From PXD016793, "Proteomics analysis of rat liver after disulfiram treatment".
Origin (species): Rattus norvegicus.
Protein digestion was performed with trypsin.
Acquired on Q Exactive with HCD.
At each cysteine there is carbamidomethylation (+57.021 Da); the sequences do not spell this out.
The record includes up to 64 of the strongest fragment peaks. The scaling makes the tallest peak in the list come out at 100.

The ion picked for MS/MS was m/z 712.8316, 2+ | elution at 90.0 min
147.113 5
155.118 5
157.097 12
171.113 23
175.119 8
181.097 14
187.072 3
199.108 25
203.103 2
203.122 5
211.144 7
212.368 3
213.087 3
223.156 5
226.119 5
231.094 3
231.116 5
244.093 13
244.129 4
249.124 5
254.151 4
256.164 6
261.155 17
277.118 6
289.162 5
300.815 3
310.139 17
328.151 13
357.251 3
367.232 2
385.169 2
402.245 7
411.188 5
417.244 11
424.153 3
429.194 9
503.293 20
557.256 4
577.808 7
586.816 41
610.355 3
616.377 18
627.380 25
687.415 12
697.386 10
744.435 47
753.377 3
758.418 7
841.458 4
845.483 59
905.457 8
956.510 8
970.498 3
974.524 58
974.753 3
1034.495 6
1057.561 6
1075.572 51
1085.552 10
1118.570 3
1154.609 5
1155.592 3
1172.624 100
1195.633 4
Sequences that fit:
- GGEFEM(+15.99)MPLGVNK (prob. 90%)
Formula: C61H97N15O20S2
Theoretical neutral mass: 1423.6476 Da
Precursor mass error: +0.8 ppm
Intensity explained: 13%
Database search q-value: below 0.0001
Source protein: Murinoglobulin-1 (Mug1, Q03626)
Organism: Rattus norvegicus
Measured neutral mass: 1423.649 Da
Stretches of unproven order: G1-E3, P8-L9, G10-V11
Annotated peaks: 147.11: y1, 244.09: b3, 244.13: y2-NH3, 261.16: y2, 417.24: y4, 610.36: y6-NH3, 627.38: y6, 758.42: y7, 841.46: y8-CH4SO, 905.46: y8, 970.50: y9-CH4SO, 1034.50: y9